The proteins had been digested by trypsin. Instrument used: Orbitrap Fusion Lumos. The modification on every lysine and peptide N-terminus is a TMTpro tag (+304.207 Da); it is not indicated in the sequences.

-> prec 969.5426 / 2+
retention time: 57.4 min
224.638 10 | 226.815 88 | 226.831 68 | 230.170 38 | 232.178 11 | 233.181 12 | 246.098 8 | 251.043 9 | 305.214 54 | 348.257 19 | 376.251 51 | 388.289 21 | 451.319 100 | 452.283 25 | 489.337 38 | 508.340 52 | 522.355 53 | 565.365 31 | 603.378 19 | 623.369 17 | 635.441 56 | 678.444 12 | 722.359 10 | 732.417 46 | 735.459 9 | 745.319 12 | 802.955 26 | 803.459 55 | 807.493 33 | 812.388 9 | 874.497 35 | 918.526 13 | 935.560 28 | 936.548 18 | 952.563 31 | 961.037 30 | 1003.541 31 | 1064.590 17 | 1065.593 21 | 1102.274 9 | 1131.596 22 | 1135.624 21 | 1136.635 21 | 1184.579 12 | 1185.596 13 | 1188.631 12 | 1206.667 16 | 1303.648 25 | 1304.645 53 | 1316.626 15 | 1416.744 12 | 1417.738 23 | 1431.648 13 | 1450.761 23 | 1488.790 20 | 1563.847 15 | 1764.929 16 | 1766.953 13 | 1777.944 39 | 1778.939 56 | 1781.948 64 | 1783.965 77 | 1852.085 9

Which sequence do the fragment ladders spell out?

The precursor at m/z 969.5426, charge 2+, has a neutral mass of 1937.071 Da.

y series, read from the C-terminus, beginning at water plus a proton (19.018):
y1 451.319: +432.301 = K(+304.21)
y2 522.355: +71.036 = A
y3 635.441: +113.086 = L/I
y5 807.493: +172.052 = tentatively D + G, order unknown
y6 935.560: +128.067 = Q
y7 1064.590: +129.030 = E
y8 1135.624: +71.034 = A
y9 1206.667: +71.043 = A
Intact peptide (MH+) less the final y ion: 731.41 = an unassigned stretch

b ions: N-terminus first, starting mass one proton (1.007):
b1 376.251: +375.244 = A with the terminal +304.21
b2 489.337: +113.086 = L/I
b3 603.378: +114.041 = N
b4 732.417: +129.039 = E
b5 803.459: +71.042 = A
b6 874.497: +71.038 = A
b7 1003.541: +129.044 = E
b8 1131.596: +128.055 = Q
b9 1188.631: +57.035 = G
b10 1303.648: +115.017 = D
b11 1416.744: +113.096 = L/I
The whole peptide (MH+ - H2O) lies 503.32 above the last b ion, matching tentatively A + K(+304.21), order unknown

Answer: the peptide is ALNEAAEQGDLAK, with calculated mass 1937.072 Da. These steps cannot tell L from I.

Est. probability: 99%
Fragment matches: tag ion 305.214; a1 348.257; b1 376.251; y1 451.319; b2 489.337; y2 522.355; b3 603.378; y3 635.441; b4 732.417; b5 803.459; y5 807.493; b6 874.497; y6-NH3 918.526; y6 935.560; precursor-NH3²⁺ 961.037; b7 1003.541; y7 1064.590; y7 M+1 1065.593; b8 1131.596; y8 1135.624; y8 M+1 1136.635; b9 1188.631; y9 1206.667; b10 1303.648; b11 1416.744